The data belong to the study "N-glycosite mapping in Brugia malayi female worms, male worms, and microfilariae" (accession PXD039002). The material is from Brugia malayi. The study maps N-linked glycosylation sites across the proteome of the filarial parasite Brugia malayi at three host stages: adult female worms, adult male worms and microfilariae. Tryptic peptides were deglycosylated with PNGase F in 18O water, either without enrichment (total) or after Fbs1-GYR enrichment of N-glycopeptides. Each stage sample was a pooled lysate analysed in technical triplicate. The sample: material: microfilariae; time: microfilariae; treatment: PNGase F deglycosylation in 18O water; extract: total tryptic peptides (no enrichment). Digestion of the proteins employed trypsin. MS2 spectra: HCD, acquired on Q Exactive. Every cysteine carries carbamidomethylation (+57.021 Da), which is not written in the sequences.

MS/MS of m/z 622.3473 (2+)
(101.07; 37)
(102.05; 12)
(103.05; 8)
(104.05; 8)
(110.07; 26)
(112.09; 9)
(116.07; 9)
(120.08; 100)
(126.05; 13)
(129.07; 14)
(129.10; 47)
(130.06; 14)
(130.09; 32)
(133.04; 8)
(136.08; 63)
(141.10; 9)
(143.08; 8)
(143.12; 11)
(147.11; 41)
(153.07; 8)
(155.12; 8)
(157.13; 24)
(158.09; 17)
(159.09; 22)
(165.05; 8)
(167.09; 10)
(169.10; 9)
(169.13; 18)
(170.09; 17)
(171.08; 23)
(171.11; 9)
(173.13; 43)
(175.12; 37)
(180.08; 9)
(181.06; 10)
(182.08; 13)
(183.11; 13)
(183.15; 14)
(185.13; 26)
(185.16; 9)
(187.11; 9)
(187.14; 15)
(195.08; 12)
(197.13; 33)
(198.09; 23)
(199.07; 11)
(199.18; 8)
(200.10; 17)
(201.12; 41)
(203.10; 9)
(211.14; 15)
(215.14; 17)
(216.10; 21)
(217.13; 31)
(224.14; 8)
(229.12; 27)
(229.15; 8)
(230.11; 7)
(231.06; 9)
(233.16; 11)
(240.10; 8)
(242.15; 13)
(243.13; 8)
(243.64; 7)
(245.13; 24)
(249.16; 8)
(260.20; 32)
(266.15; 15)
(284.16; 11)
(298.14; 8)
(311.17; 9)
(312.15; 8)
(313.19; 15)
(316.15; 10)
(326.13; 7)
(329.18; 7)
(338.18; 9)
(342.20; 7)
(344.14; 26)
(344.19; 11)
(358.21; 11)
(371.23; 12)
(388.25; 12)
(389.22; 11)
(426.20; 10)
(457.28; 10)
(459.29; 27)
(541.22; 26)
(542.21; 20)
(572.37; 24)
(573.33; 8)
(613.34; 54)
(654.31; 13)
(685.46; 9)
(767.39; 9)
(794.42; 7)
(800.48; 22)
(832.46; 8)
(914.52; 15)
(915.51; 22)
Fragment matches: a1 101.07; y1-H2O 129.10; y1-NH3 130.09; y1 147.11; b2-H2O 198.09; b2-NH3 199.07; b2 216.10; y2 260.20; int. SLD-H2O 298.14; b3-H2O 311.17; b3-NH3 312.15; int. LAQ 313.19; int. SLD 316.15; b3 329.18; int. DLL 342.20; int. LDD 344.14; y3-NH3 371.23; y3 388.25; b4-H2O 426.20; y4 459.29; b5-H2O 541.22; b5-NH3 542.21; y5 572.37; parent-H2O++ 613.34; b6-H2O 654.31; y6 685.46; b7-H2O 767.39; y7 800.48; y8 915.51
Matches:
- QSLDDLLAQLK: 99%
Modifications: none; Chemical formula: C54H94N14O19; Calculated monoisotopic mass: 1242.6820 Da; Mass error: -1.5 ppm; Matched intensity: 35%; Cleavages seen: 9 of 10; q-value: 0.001; Organism: Brugia malayi